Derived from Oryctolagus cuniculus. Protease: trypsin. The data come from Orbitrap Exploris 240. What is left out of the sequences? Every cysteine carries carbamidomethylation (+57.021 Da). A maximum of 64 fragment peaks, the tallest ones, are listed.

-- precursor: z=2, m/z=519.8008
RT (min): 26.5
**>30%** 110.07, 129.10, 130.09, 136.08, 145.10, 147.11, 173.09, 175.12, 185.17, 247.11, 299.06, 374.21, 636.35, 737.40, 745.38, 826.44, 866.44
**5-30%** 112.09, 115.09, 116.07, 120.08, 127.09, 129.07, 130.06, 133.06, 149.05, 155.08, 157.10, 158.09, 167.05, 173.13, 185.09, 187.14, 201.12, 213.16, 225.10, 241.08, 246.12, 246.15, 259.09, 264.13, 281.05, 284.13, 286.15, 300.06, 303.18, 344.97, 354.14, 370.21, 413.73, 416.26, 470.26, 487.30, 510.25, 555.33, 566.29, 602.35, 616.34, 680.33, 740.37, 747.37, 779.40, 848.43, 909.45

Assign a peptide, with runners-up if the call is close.
VLSHEVNLK
Reliability: very strong
Also possible: none

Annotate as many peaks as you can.
immonium H at 110.07 | y_1-H2O at 129.10 | y_1 at 147.11 | a_2 at 185.17 | y_1-NH3 at 130.09 | y_7 at 826.44 | y_6 2+ at 370.21 | y_7 2+ at 413.73 | y_5 at 602.35 | internal-SHE at 354.14 | b_2 at 213.16 | y_8 2+ at 470.26 | b_7 at 779.40 | b_5 at 566.29